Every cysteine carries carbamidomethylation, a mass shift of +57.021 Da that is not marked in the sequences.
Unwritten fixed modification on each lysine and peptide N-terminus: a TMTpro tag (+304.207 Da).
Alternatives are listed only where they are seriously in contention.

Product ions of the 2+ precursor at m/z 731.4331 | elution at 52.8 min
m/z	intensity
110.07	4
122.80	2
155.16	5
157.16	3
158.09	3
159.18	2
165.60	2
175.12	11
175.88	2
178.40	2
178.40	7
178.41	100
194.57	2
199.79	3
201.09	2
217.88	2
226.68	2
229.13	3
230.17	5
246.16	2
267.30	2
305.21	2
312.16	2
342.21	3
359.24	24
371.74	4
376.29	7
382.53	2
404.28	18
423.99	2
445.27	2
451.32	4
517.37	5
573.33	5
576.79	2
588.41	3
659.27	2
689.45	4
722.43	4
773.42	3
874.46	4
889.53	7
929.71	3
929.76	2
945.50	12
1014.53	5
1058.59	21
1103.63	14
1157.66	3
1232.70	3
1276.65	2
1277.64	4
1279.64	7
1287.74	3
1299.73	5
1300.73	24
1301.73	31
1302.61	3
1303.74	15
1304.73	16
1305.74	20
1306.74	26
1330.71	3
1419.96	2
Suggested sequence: VLATAEVDLAR
Assignment confidence: confident
PTMs: only the fixed ones
Molecular formula: C58[13C]7H113N15[15N]2O20
Calculated mass: 1460.8523 Da
Precursor mass error: -0.5 ppm
Explained intensity: 32%
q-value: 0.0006
From protein: EH domain-binding protein 1-like protein 1 (EHBP1L1, Q8N3D4)
Residues: 112-122
Residues the ladder does not order: A5-E6, V7-D8
Ion assignments: 359.24: y3, 1058.59: y10, 404.28: b1, 1103.63: b8, 945.50: y9, 175.12: y1, 889.53: b6, 376.29: a1, 517.37: b2, 573.33: y5, 722.43: precursor-H2O++, 874.46: y8, 689.45: b4, 773.42: y7, 1287.74: b10, 588.41: b3, 342.21: y3-NH3, 229.13: y2-NH3, 158.09: y1-NH3, 305.21: cleaved tag, 246.16: y2

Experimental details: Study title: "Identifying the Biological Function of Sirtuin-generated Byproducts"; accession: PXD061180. The sample was taken from Homo sapiens. Sample conditions: strain: HCT116; material: cell lysate; extract: soluble fraction after 48-58 °C heat gradient; multiplexed treatments: water control, O-acetyl-ADP-ribose, ADP-ribose, nicotinamide, NAD, AMP (1 mM each). For digestion, trypsin was used. Tandem mass spectra were obtained on Orbitrap Fusion Lumos by means of HCD fragmentation.